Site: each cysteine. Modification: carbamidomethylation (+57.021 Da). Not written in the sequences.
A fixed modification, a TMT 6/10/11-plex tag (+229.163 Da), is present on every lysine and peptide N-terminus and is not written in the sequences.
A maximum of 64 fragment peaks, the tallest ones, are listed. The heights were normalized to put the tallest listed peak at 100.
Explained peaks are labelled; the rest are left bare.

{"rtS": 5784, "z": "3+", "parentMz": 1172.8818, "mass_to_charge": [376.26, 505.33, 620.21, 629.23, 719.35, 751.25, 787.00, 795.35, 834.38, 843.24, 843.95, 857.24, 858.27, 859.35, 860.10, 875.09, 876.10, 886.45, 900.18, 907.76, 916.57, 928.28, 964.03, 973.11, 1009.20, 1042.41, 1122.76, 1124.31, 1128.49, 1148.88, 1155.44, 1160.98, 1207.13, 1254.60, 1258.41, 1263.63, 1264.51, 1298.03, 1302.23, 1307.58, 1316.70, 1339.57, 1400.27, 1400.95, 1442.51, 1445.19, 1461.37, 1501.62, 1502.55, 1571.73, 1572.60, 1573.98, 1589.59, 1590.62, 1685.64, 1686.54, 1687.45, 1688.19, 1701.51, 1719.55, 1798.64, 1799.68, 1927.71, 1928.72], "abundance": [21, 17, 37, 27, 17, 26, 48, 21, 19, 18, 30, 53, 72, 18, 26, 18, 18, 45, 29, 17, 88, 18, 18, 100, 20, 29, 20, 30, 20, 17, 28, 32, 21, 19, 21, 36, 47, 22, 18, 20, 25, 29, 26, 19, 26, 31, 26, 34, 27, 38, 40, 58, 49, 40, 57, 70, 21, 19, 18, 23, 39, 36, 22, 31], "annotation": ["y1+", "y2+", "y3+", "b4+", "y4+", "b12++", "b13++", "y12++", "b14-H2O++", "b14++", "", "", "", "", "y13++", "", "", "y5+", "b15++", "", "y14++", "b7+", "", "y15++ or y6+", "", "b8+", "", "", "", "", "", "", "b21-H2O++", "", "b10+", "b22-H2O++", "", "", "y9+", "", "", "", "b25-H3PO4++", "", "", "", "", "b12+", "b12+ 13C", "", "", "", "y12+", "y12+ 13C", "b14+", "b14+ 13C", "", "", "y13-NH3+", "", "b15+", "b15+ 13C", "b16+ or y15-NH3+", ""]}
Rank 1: SQALGNQNSENEALLEGDDDTLSS[Phospho]VDEK [fair]; alternatively SQALGNQNSENEALLEGDDDTLS[Phospho]SVDEK [speculative]; alternatively SQALGNQNSENEALLEGDDDT[Phospho]LSSVDEK [speculative]
From protein: Lipopolysaccharide-responsive and beige-like anchor protein (Lrba, Q9ESE1)
Position in protein: 2035-2062
Measured neutral mass: 3515.624 Da

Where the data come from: Sample: Mus musculus. Sample conditions: strain: Collaborative Cross strains (mixed in multiplex); material: liver; treatment: fasted 6 hours; extract: Fe-NTA phosphopeptide enrichment; multiplexed samples: male and female mice of 58 Collaborative Cross strains plus pooled reference. The digesting enzyme was trypsin. The spectra were recorded with CID fragmentation. Low-resolution MS/MS; allow 0.5 m/z on fragment masses.